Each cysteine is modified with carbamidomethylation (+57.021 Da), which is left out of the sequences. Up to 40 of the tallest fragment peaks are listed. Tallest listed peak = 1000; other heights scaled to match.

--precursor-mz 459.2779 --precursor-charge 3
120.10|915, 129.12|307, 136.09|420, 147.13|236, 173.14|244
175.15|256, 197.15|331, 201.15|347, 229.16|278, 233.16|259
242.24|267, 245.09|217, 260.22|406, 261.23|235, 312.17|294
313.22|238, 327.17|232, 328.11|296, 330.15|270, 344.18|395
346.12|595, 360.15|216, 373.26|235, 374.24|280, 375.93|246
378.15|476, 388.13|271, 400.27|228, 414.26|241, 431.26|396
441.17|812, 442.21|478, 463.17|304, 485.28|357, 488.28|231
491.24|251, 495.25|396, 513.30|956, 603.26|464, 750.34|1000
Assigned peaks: {"y1": 147.13, "y2": 260.22, "y3": 373.26, "y4": 488.28, "y5": 603.26, "y6": 750.34, "y6^2": 375.93, "b2": 242.24, "b4": 400.27, "b5": 513.30, "y1-18": 129.12, "b5-18": 495.25, "F immonium": 120.10}
Match: KLASIIFDDILK (confidence 99%)
PTMs: none
Formula: C65H110N14O18
Calculated mass: 1374.8123 Da
Mass error: -0.3 ppm
Bonds covered: 9 of 11
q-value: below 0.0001
Residues whose order the peaks leave open: K1-L2, A3-S4

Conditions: Source organism: Salmonella phage SPN3US. Conditions of this sample: material: cells; medium: M9CA medium with glucose. The proteins underwent trypsin digestion. These spectra were measured on Orbitrap Fusion Lumos. Expect fragment mass errors of up to 0.5 m/z.